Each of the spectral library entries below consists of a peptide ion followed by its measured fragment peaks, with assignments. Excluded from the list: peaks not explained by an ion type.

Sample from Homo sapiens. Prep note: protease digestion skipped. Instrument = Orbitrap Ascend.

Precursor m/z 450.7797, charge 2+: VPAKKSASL
(169.134 | 2) = a2
(197.129 | 1) = b2
(219.134 | 2) = y2
(441.778 | 2) = prec-H2O 2+
(505.300 | 3) = y5
(583.359 | 2) = int(PAKKSA)
(633.393 | 6) = y6
(682.428 | 1) = b7
(704.430 | 15) = y7
(783.473 | 7) = y8-H2O
(801.486 | 100) = y8
Confidence: 99%

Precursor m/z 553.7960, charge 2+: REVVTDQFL
(120.081 | 58) = immonium F
(132.102 | 10) = y1
(279.170 | 13) = y2
(350.685 | 3) = b6 2+
(385.220 | 5) = b3
(484.288 | 17) = b4
(585.336 | 11) = b5
(682.356 | 5) = b6-H2O
(700.363 | 40) = b6
(800.430 | 4) = a7
(828.422 | 100) = b7
(958.470 | 5) = b8-NH3
(975.492 | 26) = b8
Confidence: 99%

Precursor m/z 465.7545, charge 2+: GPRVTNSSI
(127.087 | 7) = a2
(132.102 | 34) = y1
(201.124 | 8) = y2-H2O
(219.134 | 35) = y2
(311.182 | 6) = b3
(356.691 | 7) = b7 2+
(410.252 | 6) = b4
(511.300 | 15) = b5
(625.341 | 46) = b6
(684.380 | 32) = a7
(694.364 | 63) = b7-H2O
(712.374 | 65) = b7
(758.418 | 10) = y7-H2O
(771.414 | 36) = a8
(799.408 | 100) = b8
Confidence: 99%

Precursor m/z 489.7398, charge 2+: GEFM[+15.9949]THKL
(110.071 | 6) = immonium H
(120.081 | 23) = immonium F
(132.102 | 18) = y1
(159.077 | 19) = a2
(187.072 | 11) = b2
(260.197 | 17) = y2
(323.172 | 7) = y5 2+
(452.223 | 9) = y7-H2O 2+
(498.304 | 16) = y4
(581.341 | 10) = y5-CH4SO
(645.338 | 18) = y5
(728.408 | 39) = y6-CH4SO
(774.396 | 8) = y6-H2O
(792.407 | 86) = y6
(978.469 | 100) = prec
Confidence: 99%